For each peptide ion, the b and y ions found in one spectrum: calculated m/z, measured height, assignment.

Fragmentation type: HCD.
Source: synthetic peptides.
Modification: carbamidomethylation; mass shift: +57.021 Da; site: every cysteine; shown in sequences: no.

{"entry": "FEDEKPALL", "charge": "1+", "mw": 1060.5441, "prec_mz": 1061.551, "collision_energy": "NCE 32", "ms2": [[245.186, 14, "y2+"], [277.118, 49, "b2+"], [392.145, 100, "b3+"], [413.276, 45, "y4+"], [521.188, 59, "b4+"], [541.371, 20, "y5+"], [649.283, 20, "b5+"], [670.413, 10, "y6+"], [746.336, 12, "b6+"], [785.440, 4, "y7+"], [817.373, 17, "b7+"], [930.457, 27, "b8+"]]}

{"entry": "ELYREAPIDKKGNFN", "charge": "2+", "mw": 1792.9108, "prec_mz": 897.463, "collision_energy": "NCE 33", "ms2": [[133.061, 4, "y1+"], [243.134, 5, "b2+"], [280.129, 8, "y2+"], [544.275, 3, "b9++"], [579.289, 28, "y5+"], [672.370, 26, "b11++"], [691.341, 11, "b5+"], [700.880, 16, "b12++"], [707.383, 25, "y6+"], [757.902, 29, "b13++"], [762.378, 32, "b6+"], [822.410, 13, "y7+"], [831.436, 40, "b14++"], [832.941, 7, "y14++"], [972.515, 27, "b8+"], [1032.547, 11, "y9+"], [1087.542, 100, "b9+"], [1215.637, 39, "b10+"], [1232.627, 5, "y11+"], [1343.732, 14, "b11+"]]}

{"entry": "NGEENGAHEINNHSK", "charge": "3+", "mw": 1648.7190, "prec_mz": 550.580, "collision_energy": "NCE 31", "ms2": [[147.113, 6, "y1+"], [172.072, 26, "b2+"], [234.145, 16, "y2+"], [301.114, 19, "b3+"], [371.204, 4, "y3+"], [485.247, 8, "y4+"], [489.741, 21, "y8++"], [553.771, 38, "y10++"], [599.290, 14, "y5+"], [610.792, 52, "y11++"], [640.269, 6, "b12++"], [675.313, 100, "y12++"], [712.374, 14, "y6+"], [739.835, 40, "y13++"], [752.314, 7, "b14++"], [768.345, 84, "y14++"], [841.416, 18, "y7+"], [978.475, 7, "y8+"]]}

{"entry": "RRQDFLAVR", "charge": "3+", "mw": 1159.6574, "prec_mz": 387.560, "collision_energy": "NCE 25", "ms2": [[157.108, 2, "b2++"], [175.119, 12, "y1+"], [221.138, 1, "b3++"], [274.187, 2, "y2+"], [278.651, 100, "b4++"], [313.210, 1, "b2+"], [345.224, 17, "y3+"], [352.185, 3, "b5++"], [408.727, 4, "b6++"], [444.246, 18, "b7++"], [458.309, 11, "y4+"], [493.780, 10, "b8++"], [502.785, 5, "y8++"], [605.377, 51, "y5+"], [720.404, 1, "y6+"], [848.462, 1, "y7+"]]}

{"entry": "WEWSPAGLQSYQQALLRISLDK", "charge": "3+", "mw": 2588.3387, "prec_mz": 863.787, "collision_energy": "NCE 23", "ms2": [[147.113, 1, "y1+"], [316.129, 42, "b2+"], [462.256, 1, "y4+"], [502.208, 11, "b3+"], [589.241, 15, "b4+"], [686.293, 1, "b5+"], [724.417, 1, "y12++"], [731.441, 1, "y6+"], [757.330, 1, "b6+"], [767.933, 2, "y13++"], [831.962, 6, "y14++"], [888.504, 3, "y15++"], [917.015, 9, "y16++"], [927.436, 1, "b8+"], [952.534, 4, "y17++"], [1001.060, 100, "y18++"], [1044.576, 58, "y19++"], [1064.552, 2, "b18++"], [1137.616, 83, "y20++"], [1202.137, 10, "y21++"], [1222.124, 1, "b21++"]]}

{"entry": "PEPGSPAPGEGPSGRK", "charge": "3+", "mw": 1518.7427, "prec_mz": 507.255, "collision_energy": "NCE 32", "ms2": [[147.113, 5, "y1+"], [227.103, 57, "b2+"], [272.664, 11, "y5++"], [301.174, 20, "y6++"], [324.155, 1, "b3+"], [360.235, 3, "y3+"], [365.696, 3, "y7++"], [381.177, 3, "b4+"], [394.206, 3, "y8++"], [442.733, 85, "y9++"], [447.267, 6, "y4+"], [468.209, 18, "b5+"], [478.251, 4, "y10++"], [526.778, 30, "y11++"], [544.320, 17, "y5+"], [570.294, 10, "y12++"], [598.805, 9, "y13++"], [601.342, 33, "y6+"], [636.299, 21, "b7+"], [647.331, 100, "y14++"], [711.852, 7, "y15++"], [730.384, 8, "y7+"], [787.406, 20, "y8+"], [790.373, 2, "b9+"], [884.458, 49, "y9+"], [955.496, 5, "y10+"], [1052.548, 7, "y11+"], [1196.602, 3, "y13+"]]}

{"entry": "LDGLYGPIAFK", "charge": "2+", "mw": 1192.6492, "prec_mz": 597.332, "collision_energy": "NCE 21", "ms2": [[147.113, 15, "y1+"], [229.118, 32, "b2+"], [286.140, 40, "b3+"], [294.181, 9, "y2+"], [365.218, 15, "y3+"], [399.224, 21, "b4+"], [562.287, 18, "b5+"], [575.355, 7, "y5+"], [632.377, 59, "y6+"], [716.361, 7, "b7+"], [795.440, 100, "y7+"], [965.545, 22, "y9+"], [1080.572, 12, "y10+"]]}